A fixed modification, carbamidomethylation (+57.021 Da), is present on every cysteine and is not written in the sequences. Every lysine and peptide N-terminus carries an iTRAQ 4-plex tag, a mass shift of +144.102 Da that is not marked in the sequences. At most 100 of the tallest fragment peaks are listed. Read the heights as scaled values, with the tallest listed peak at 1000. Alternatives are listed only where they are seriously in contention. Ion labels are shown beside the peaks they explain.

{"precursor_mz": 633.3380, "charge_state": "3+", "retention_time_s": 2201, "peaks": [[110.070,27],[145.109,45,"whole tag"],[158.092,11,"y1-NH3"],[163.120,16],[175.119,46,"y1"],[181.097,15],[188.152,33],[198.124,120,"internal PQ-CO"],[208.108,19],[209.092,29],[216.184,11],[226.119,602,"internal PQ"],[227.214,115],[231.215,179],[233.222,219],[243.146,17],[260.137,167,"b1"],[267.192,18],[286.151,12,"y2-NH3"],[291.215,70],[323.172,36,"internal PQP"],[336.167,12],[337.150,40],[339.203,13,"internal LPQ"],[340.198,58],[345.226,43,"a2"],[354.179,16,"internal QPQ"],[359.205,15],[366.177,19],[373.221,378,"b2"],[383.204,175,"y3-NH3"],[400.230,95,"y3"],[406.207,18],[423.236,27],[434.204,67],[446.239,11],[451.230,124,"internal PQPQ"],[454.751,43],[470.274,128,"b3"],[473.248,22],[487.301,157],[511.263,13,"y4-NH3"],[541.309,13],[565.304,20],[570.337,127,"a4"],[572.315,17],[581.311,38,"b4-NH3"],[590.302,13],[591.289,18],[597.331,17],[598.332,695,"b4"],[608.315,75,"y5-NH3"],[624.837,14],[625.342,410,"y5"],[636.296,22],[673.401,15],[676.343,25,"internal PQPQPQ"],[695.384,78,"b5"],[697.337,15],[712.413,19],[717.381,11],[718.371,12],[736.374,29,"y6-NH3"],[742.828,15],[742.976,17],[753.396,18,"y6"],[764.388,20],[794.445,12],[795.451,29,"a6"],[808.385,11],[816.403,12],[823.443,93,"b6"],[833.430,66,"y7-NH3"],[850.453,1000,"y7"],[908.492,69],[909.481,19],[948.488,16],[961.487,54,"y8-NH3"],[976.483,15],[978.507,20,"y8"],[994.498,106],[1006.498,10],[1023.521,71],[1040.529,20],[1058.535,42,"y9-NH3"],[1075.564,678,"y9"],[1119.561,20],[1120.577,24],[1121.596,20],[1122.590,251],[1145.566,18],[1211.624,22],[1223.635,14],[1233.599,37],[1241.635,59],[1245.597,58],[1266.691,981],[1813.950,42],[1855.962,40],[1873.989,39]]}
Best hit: DLPQPQPQPQPQPQR
Certainty: 0.99
Modifications: only the fixed ones
Molecular formula: C80[13C]3H132N25[15N]O25
Precursor mass error: -0.3 ppm
Share of listed intensity explained: 61%
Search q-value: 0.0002
Order not shown by the fragments: P11-Q12, P13-Q14

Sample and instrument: Derived from Neisseria gonorrhoeae. Conditions of this sample: material: cells; medium: GC agar; time: 20 h growth; extract: whole-cell lysate, tryptic peptides; itraq channels: reference strain ATCC 49226 (114) and three cephalosporin-resistant clinical isolates (115, 116, 117). Cleaved with trypsin. Mass spectrometer: Q Exactive.